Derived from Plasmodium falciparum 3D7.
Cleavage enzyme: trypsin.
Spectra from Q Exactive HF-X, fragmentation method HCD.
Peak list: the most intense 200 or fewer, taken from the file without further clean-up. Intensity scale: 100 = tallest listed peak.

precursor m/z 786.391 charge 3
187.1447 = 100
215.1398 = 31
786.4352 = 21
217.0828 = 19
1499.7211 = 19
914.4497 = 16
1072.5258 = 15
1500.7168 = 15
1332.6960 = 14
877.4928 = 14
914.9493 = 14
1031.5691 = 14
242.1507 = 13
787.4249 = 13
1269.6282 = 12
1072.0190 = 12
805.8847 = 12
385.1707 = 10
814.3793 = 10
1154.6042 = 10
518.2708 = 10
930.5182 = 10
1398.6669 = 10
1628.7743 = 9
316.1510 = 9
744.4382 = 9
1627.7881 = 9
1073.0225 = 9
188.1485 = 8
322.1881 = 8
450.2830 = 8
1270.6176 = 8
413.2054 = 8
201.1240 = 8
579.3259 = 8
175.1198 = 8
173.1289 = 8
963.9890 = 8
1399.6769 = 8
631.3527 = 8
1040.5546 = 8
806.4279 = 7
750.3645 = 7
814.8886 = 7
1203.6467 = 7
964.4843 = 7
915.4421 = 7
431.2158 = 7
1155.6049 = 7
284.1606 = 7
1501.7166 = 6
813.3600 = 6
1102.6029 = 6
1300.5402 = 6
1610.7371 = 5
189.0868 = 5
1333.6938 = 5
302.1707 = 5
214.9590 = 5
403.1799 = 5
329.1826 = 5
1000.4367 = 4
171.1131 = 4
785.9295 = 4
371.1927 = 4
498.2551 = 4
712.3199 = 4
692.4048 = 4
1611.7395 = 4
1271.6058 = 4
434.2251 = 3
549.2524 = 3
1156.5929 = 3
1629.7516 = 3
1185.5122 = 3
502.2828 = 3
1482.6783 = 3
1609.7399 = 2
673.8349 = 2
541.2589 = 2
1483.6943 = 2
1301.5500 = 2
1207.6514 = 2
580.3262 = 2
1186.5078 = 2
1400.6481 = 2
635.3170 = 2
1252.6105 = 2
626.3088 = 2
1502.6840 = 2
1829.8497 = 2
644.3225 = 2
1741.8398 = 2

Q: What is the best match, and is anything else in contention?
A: {"TLSEVSIQTEDNYANLEKFR": 0.99}

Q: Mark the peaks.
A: 173.1289: internal LS-28 | 175.1198: y1 | 187.1447: a2 | 188.1485: a2 M+1 | 189.0868: internal SE-28 | 201.1240: internal LS | 215.1398: b2 | 217.0828: internal SE | 242.1507: internal IQ | 284.1606: b3-18 | 302.1707: b3 | 316.1510: internal SEV | 322.1881: y2 | 329.1826: internal SIQ | 413.2054: b4-18 | 431.2158: b4 | 450.2830: y3 | 579.3259: y4 | 580.3262: y4 M+1 | 626.3088: y10-18^2+ | 635.3170: y10^2+ | 692.4048: y5 | 750.3645: y12^2+ | 805.8847: y13-17^2+ | 877.4928: y7 | 914.4497: y15^2+ | 914.9493: y15^2+ M+1 | 963.9890: y16^2+ | 964.4843: y16^2+ M+1 | 1040.5546: y8 | 1072.0190: y18^2+ | 1072.5258: y18^2+ M+1 | 1073.0225: y18^2+ M+2 | 1154.6042: y9 | 1155.6049: y9 M+1 | 1252.6105: y10-17 | 1269.6282: y10 | 1398.6669: y11 | 1399.6769: y11 M+1 | 1482.6783: y12-17 | 1483.6943: y12-17 M+1 | 1499.7211: y12 | 1500.7168: y12 M+1 | 1501.7166: y12 M+2 | 1610.7371: y13-17 | 1611.7395: y13-17 M+1 | 1627.7881: y13

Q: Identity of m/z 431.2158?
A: That peak, m/z 431.2158, is b4: the first 4 residues (TLSE), charge 1+.

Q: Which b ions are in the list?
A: b2, b3 and b4.